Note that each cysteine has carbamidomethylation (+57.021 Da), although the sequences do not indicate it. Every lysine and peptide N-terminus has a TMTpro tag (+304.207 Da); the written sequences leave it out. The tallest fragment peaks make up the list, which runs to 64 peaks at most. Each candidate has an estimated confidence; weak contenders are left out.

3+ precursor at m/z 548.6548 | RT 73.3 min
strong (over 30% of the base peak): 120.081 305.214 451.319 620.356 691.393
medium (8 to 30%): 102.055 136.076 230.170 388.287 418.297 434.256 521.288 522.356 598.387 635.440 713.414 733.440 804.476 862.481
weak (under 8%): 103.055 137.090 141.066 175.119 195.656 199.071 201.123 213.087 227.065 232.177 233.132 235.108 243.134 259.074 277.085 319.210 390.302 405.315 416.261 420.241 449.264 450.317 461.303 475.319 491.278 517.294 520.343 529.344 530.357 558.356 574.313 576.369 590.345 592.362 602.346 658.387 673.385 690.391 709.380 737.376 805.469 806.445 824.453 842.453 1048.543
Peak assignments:
451.319,y1 +K
522.356,y2 +A
635.440,y3 +L
434.256,b1 +E
521.288,b2 +S
620.356,b3 +V
733.440,b4 +L
862.481,b5 +E
602.346,b3-H2O
592.362,a3
102.055,immonium E
305.214,intact tag
Match: ESVLEM[Oxidation]LAK
Est. probability: 99%
Not ruled out: none found
Mods: oxidation on M6; Theoretical neutral mass: 1642.9461 Da; Matched intensity: 38%; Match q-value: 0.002
Further peaks fit a co-eluting peptide: IGTDIEDFK/3 at m/z 549.31, with b2 475.319, b3 576.369, y2 598.387, b4 691.393, y3 713.414, b5 804.476, y4 842.453, b7 1048.543

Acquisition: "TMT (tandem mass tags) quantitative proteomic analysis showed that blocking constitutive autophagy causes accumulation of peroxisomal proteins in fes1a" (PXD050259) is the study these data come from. The sample is from Arabidopsis thaliana. Experimental condition: material: seedlings; medium: MS solid medium. enzyme=trypsin. Which instrument and fragmentation? Q Exactive HF and HCD.